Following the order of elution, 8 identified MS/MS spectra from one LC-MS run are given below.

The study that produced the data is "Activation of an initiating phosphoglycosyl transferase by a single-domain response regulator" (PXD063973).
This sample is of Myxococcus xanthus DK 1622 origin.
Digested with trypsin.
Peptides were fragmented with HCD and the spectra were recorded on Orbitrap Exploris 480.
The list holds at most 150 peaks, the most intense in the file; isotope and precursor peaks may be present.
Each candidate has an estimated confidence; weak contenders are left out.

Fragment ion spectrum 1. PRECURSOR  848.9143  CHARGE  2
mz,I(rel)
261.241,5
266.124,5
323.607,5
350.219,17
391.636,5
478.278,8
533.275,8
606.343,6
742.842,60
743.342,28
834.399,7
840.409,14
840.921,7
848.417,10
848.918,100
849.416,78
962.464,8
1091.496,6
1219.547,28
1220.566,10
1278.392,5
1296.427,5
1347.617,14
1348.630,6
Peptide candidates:
1) LVHQGAEGASVDEGTAR (highly likely)
Error: -2.1 ppm; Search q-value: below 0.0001
Fragment annotation: 266.124 is internal HQ, 350.219 is b3+, 478.278 is b4+, 533.275 is y5+, 606.343 is b6+, 742.842 is y15++, 743.342 is y15++ iso1, 834.399 is y8+, 840.409 is parent-NH3++, 848.918 is parent++, 849.416 is parent++ iso1, 962.464 is y10+, 1091.496 is y11+, 1219.547 is y13+, 1347.617 is y14+, 1348.630 is y14+ iso1

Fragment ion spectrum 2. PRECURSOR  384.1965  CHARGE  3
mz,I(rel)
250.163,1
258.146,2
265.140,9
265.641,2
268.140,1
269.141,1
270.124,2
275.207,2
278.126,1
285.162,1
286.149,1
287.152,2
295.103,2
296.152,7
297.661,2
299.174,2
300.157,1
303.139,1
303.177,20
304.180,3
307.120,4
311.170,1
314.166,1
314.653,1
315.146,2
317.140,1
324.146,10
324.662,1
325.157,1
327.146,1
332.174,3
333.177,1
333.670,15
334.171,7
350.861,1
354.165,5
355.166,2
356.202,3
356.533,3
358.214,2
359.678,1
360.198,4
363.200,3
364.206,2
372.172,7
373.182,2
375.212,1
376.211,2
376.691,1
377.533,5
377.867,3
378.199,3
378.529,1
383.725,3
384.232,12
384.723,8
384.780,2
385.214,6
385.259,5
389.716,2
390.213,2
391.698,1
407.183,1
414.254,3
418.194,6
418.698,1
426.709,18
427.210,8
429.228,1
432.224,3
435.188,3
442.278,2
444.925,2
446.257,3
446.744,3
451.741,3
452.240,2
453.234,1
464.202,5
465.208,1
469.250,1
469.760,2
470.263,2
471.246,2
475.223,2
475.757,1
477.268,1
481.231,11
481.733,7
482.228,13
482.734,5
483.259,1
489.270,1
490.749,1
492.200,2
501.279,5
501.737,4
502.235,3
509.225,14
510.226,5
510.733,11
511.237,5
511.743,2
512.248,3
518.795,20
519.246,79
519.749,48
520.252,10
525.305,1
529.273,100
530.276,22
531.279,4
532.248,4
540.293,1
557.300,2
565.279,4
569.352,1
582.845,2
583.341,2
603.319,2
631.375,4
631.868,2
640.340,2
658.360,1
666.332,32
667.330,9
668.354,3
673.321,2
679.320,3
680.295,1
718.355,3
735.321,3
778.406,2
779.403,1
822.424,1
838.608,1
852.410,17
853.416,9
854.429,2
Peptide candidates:
1) IGQWHPEQR (almost certain)
Error: -0.2 ppm; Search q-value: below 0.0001
Fragment annotation: 265.140 is y4++, 265.641 is y4++ iso1, 286.149 is y2-NH3+, 287.152 is internal QW-CO, 296.152 is internal WH-CO, 299.174 is b3+, 303.177 is y2+, 304.180 is y2+ iso1, 315.146 is internal QW, 324.146 is internal WH, 324.662 is y5-H2O++, 325.157 is y5-NH3++, 333.670 is y5++, 334.171 is y5++ iso1, 418.194 is y6-NH3++, 418.698 is y6-NH3++ iso1, 426.709 is y6++, 427.210 is y6++ iso1, 432.224 is y3+, 482.228 is y7-NH3++, 482.734 is y7-NH3++ iso1, 509.225 is internal GQWH, 510.226 is internal GQWH iso1, 510.733 is y8-NH3++, 511.237 is y8-NH3++ iso1, 511.743 is y8-NH3++ iso2, 512.248 is y4-NH3+, 519.246 is y8++, 519.749 is y8++ iso1, 520.252 is y8++ iso2, 529.273 is y4+, 530.276 is y4+ iso1, 531.279 is y4+ iso2, 666.332 is y5+, 667.330 is y5+ iso1, 852.410 is y6+, 853.416 is y6+ iso1

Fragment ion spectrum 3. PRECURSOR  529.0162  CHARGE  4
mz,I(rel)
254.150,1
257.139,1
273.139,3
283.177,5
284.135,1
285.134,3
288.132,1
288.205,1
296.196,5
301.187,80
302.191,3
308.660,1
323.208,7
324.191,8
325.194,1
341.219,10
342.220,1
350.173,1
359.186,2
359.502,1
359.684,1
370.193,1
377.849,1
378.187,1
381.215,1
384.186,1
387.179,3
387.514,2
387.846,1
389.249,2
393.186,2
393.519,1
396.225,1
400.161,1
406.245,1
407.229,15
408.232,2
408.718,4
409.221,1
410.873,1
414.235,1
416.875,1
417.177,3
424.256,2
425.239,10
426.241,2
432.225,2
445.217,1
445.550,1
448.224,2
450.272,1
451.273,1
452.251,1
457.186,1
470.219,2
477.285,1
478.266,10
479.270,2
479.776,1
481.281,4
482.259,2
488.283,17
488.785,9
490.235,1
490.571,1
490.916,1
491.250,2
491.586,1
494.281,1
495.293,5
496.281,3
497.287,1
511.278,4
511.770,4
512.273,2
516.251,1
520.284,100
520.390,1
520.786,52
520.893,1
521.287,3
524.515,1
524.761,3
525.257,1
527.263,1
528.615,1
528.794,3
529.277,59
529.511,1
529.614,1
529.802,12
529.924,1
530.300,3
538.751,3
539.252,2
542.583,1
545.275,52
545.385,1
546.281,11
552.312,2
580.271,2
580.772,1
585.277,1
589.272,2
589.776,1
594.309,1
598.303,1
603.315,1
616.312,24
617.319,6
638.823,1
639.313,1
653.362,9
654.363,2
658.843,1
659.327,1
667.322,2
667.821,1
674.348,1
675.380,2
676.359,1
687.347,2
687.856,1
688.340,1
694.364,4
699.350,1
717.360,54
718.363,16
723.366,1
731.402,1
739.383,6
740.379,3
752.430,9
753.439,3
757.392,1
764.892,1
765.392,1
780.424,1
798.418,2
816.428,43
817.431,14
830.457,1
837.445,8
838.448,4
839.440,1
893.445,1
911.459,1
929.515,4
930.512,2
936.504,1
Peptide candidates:
1) HFDGKPEGAHTVGYEVTLR (highly likely)
Error: -1.5 ppm; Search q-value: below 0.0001
Fragment annotation: 257.139 is a2+, 284.135 is b5-H2O++, 285.134 is b2+, 288.205 is y2+, 359.502 is b10+++, 389.249 is y3+, 393.186 is b11+++, 393.519 is b11+++ iso1, 400.161 is b3+, 445.217 is b13+++, 445.550 is b13+++ iso1, 457.186 is b4+, 470.219 is b9++, 524.515 is parent-H2O++++, 524.761 is parent-NH3++++, 538.751 is b10++, 539.252 is b10++ iso1, 542.583 is b15+++, 580.271 is b11-H2O++, 580.772 is b11-H2O++ iso1, 585.277 is b5+, 589.272 is b11++, 589.776 is b11++ iso1, 659.327 is y18+++, 667.322 is b13++, 667.821 is b13++ iso1, 764.892 is y14++, 765.392 is y14++ iso1, 780.424 is y6+, 837.445 is y7+, 838.448 is y7+ iso1, 936.504 is y8+
Looks chimeric with: QLVTAPM(ox)PGK [z=2] - 301.187 is y3+, 341.219 is b3+, 448.224 is y4+, 545.275 is y5+, 616.312 is y6+, 717.360 is y7+, 757.392 is b7+, 816.428 is y8+, 911.459 is b9+, 929.515 is y9+

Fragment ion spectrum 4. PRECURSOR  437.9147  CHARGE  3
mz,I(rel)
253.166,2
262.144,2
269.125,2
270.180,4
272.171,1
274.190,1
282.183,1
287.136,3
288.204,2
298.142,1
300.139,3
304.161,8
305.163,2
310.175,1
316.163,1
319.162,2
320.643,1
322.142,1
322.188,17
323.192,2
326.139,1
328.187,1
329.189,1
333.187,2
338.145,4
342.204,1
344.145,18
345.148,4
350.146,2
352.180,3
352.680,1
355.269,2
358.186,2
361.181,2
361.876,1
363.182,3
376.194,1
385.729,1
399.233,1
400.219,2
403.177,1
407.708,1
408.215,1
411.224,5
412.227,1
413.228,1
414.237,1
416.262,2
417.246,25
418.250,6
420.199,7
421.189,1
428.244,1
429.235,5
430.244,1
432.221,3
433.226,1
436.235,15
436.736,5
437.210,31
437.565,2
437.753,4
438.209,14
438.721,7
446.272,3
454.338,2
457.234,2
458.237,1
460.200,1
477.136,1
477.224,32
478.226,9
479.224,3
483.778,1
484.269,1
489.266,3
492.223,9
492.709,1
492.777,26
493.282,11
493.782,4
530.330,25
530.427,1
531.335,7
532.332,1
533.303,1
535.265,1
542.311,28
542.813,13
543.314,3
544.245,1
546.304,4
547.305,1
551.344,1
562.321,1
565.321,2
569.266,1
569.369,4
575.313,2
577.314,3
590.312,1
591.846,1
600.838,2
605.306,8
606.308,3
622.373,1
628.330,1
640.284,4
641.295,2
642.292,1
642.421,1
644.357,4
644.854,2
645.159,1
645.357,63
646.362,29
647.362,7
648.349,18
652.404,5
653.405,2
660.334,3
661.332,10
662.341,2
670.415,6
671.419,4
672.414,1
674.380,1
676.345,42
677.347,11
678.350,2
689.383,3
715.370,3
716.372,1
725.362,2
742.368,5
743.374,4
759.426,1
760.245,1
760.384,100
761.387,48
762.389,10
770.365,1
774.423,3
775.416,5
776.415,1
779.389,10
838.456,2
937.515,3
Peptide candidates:
1) EVVIRPEGLGDK (highly likely)
Error: +2.2 ppm; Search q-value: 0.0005
Fragment annotation: 262.144 is y2+, 310.175 is b3-H2O+, 319.162 is y3+, 328.187 is b3+, 358.186 is y7++, 361.876 is y10+++, 414.237 is y4-H2O+, 436.235 is y8++, 436.736 is y8++ iso1, 483.778 is y9-H2O++, 484.269 is y9-NH3++, 489.266 is y5+, 492.777 is y9++, 493.282 is y9++ iso1, 493.782 is y9++ iso2, 533.303 is y10-H2O++, 542.311 is y10++, 542.813 is y10++ iso1, 543.314 is y10++ iso2, 591.846 is y11++, 715.370 is y7+, 716.372 is y7+ iso1

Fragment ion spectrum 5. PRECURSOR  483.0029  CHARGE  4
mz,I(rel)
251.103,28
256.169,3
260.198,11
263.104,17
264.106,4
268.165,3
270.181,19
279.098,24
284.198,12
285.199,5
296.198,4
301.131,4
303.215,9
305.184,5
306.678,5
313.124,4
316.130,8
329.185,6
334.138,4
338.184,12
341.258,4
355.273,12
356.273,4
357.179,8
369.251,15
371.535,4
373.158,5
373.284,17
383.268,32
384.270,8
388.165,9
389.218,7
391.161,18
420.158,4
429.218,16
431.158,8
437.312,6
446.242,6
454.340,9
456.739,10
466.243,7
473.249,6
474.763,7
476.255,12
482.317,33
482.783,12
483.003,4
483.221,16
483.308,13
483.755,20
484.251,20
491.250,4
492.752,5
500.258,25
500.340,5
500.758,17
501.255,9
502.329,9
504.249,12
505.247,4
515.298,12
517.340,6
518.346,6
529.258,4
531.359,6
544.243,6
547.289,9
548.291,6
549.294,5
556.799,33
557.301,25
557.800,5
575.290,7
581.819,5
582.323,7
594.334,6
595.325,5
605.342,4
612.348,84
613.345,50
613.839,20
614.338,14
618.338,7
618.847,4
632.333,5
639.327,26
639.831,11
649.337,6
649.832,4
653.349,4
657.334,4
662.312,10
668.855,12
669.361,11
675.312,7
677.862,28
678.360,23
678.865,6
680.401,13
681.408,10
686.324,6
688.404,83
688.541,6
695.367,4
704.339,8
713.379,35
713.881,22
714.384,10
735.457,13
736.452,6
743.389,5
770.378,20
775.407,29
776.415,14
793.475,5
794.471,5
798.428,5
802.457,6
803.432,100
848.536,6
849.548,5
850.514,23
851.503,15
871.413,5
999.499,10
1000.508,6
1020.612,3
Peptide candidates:
1) FDAGIAEIISHYPPDRK (almost certain)
Error: +1.7 ppm; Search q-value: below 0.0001
Fragment annotation: 263.104 is b2+, 264.106 is b2+ iso1, 303.215 is y2+, 306.678 is y5++, 316.130 is b3-H2O+, 334.138 is b3+, 338.184 is internal ISH, 357.179 is internal DAGI, 371.535 is y9+++, 373.158 is b4-H2O+, 388.165 is internal SHY, 391.161 is b4+, 456.739 is y7++, 466.243 is internal PPDR, 476.255 is a5+, 483.003 is parent++++, 491.250 is y8-H2O++, 500.258 is y8++, 500.758 is y8++ iso1, 501.255 is y8++ iso2, 504.249 is b5+, 515.298 is y4+, 547.289 is a6+, 548.291 is a6+ iso1, 556.799 is y9++, 557.301 is y9++ iso1, 557.800 is y9++ iso2, 575.290 is b6+, 594.334 is y5-H2O+, 595.325 is y5-NH3+, 612.348 is y5+, 668.855 is y11-H2O++, 669.361 is y11-H2O++ iso1, 677.862 is y11++, 678.360 is y11++ iso1, 678.865 is y11++ iso2, 686.324 is b7-H2O+, 704.339 is b7+, 713.379 is y12++, 713.881 is y12++ iso1, 714.384 is y12++ iso2, 775.407 is y6+, 776.415 is y6+ iso1, 798.428 is y14++, 999.499 is y8+, 1000.508 is y8+ iso1

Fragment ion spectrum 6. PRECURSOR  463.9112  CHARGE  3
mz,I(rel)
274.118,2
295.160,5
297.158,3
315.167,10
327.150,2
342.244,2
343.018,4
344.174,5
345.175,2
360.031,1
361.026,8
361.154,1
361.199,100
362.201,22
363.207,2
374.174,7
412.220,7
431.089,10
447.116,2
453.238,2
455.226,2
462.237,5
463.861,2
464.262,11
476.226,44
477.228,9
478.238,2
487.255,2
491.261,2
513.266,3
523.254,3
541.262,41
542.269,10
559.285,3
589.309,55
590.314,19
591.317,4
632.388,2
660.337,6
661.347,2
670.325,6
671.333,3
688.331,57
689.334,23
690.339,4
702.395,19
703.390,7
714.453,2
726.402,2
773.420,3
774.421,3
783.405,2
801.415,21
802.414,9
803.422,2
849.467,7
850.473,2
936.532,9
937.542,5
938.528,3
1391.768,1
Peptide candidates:
1) KGEPEFLLDWR (almost certain)
Error: +2.1 ppm; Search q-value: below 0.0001
Fragment annotation: 295.160 is y4++, 297.158 is b3-H2O+, 315.167 is b3+, 344.174 is y2-NH3+, 345.175 is y2-NH3+ iso1, 361.199 is y2+, 362.201 is y2+ iso1, 363.207 is y2+ iso2, 374.174 is internal PEF, 412.220 is b4+, 476.226 is y3+, 477.228 is y3+ iso1, 487.255 is internal PEFL, 513.266 is a5+, 523.254 is b5-H2O+, 541.262 is b5+, 542.269 is b5+ iso1, 589.309 is y4+, 590.314 is y4+ iso1, 591.317 is y4+ iso2, 660.337 is a6+, 670.325 is b6-H2O+, 671.333 is b6-H2O+ iso1, 688.331 is b6+, 689.334 is b6+ iso1, 690.339 is b6+ iso2, 702.395 is y5+, 773.420 is a7+, 774.421 is a7+ iso1, 783.405 is b7-H2O+, 801.415 is b7+, 802.414 is b7+ iso1, 803.422 is b7+ iso2, 849.467 is y6+, 850.473 is y6+ iso1

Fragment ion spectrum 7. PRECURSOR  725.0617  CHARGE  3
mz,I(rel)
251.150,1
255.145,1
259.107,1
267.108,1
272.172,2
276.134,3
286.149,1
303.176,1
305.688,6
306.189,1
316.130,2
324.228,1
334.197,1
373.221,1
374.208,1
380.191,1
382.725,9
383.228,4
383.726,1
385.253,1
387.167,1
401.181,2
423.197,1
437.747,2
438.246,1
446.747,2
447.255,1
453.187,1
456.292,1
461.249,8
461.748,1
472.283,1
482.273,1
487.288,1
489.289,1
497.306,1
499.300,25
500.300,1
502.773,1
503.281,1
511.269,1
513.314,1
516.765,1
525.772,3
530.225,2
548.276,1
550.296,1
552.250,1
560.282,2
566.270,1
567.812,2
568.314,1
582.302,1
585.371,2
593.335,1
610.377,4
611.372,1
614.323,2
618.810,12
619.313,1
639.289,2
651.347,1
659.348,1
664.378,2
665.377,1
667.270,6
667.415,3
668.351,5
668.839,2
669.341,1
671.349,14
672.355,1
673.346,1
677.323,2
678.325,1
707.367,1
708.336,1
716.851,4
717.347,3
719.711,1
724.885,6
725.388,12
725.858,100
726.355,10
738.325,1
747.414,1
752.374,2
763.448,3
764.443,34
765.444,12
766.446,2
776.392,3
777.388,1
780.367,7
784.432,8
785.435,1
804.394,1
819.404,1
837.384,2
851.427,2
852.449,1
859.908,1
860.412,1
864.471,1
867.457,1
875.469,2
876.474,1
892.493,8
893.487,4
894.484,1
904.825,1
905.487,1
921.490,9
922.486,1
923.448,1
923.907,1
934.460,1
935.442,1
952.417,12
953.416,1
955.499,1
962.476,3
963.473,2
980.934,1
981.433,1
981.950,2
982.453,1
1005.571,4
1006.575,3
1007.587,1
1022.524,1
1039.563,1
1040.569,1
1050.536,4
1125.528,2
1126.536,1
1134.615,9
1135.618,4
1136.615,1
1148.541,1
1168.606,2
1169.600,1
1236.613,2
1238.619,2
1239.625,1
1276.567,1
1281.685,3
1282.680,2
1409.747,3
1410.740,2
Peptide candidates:
1) LQTLHAVEIEFQPGPGALPR (almost certain)
Error: -2.7 ppm; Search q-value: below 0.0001
Fragment annotation: 255.145 is y2-NH3+, 272.172 is y2+, 305.688 is y6++, 306.189 is y6++ iso1, 334.197 is y7++, 373.221 is b7-H2O++, 374.208 is y8-NH3++, 380.191 is internal QPGP, 382.725 is y8++, 383.228 is y8++ iso1, 383.726 is y8++ iso2, 385.253 is y3+, 437.747 is b8-H2O++, 438.246 is b8-H2O++ iso1, 446.747 is b8++, 456.292 is y4+, 513.314 is y5+, 567.812 is b10++, 568.314 is b10++ iso1, 593.335 is b5+, 664.378 is b6+, 665.377 is b6+ iso1, 747.414 is y8-NH3+, 763.448 is b7+, 764.443 is y8+, 765.444 is y8+ iso1, 766.446 is y8+ iso2, 875.469 is b8-NH3+, 876.474 is b8-NH3+ iso1, 892.493 is b8+, 1005.571 is b9+, 1006.575 is b9+ iso1, 1007.587 is b9+ iso2, 1039.563 is y10+, 1040.569 is y10+ iso1, 1134.615 is b10+, 1135.618 is b10+ iso1, 1136.615 is b10+ iso2, 1168.606 is y11+, 1169.600 is y11+ iso1, 1281.685 is b11+, 1282.680 is b11+ iso1, 1409.747 is b12+, 1410.740 is b12+ iso1

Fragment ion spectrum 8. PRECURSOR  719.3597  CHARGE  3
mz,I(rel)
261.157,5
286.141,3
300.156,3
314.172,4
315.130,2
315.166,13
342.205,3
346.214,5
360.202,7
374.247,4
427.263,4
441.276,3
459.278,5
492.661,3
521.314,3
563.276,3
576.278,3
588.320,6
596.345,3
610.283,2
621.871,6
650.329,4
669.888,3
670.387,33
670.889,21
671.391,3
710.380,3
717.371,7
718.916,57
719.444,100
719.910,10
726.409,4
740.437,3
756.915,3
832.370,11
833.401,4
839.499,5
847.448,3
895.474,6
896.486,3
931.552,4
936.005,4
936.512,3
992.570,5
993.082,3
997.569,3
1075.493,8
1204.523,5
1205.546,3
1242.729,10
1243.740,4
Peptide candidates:
1) VVDLLGELLEDQDEEVQGR (highly likely)
Error: -3.3 ppm; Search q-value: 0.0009
Fragment annotation: 286.141 is y5-NH3++, 300.156 is internal LGE, 314.172 is b3+, 342.205 is internal DLL, 360.202 is y3+, 427.263 is b4+, 441.276 is internal VDLL, 459.278 is y4+, 588.320 is y5+, 717.371 is y6+, 726.409 is b7+, 832.370 is y7+, 839.499 is b8+, 1075.493 is y9+, 1204.523 is y10+